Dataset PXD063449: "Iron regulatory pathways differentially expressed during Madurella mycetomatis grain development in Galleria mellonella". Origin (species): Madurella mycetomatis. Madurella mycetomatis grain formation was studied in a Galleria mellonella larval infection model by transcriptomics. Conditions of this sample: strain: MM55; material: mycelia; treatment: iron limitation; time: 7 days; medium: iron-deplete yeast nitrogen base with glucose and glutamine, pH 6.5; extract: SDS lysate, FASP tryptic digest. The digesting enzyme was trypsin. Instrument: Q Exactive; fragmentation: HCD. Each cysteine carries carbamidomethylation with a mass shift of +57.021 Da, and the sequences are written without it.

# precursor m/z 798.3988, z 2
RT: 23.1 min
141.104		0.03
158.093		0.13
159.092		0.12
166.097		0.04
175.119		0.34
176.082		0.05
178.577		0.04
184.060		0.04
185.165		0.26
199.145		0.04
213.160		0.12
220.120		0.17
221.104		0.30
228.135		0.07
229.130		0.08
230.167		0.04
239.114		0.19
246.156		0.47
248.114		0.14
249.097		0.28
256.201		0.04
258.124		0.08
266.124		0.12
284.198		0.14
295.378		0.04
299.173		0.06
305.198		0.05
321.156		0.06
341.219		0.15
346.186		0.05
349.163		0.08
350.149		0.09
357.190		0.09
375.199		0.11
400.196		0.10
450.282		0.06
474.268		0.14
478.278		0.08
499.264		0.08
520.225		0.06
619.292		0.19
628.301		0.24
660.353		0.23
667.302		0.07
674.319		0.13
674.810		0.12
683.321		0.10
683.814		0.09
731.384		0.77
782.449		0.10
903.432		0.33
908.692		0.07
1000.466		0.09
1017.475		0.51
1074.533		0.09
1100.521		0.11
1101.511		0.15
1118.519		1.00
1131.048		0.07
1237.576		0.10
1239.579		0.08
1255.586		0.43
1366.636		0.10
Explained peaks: 175.119: y1; 246.156: y2; 375.199: y3; 474.268: y4; 660.353: y5; 731.384: y6; 903.432: y8; 1017.475: y9; 1118.519: y10; 1255.586: y11; 628.301: y11++; 213.160: b2; 341.219: b3; 478.278: b4; 158.093: y1-NH3; 229.130: y2-NH3; 357.190: y3-H2O; 1100.521: y10-H2O; 1237.576: y11-H2O; 619.292: y11-H2O++; 683.321: y12-H2O++; 683.814: y12-NH3++; 185.165: a2; 450.282: a4; 221.104: int. HT-H2O; 228.135: int. VQ; 239.114: int. HT; 258.124: int. AW; 266.124: int. QH; 159.092: imm. W
Sequence: IVQHTNGDAWVEAR 0.99
Modifications: none | Calculated monoisotopic mass: 1594.7852 Da | Precursor mass error: -1.4 ppm | Bond coverage: 11 of 13 | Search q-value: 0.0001 | Source protein: Iron-sulfur cluster biogenesis chaperone, mitochondrial (MMYC01_204400, A0A175WA11) | Position in protein: 135-148 | Residues the ladder does not order: I1-V2, G7-D8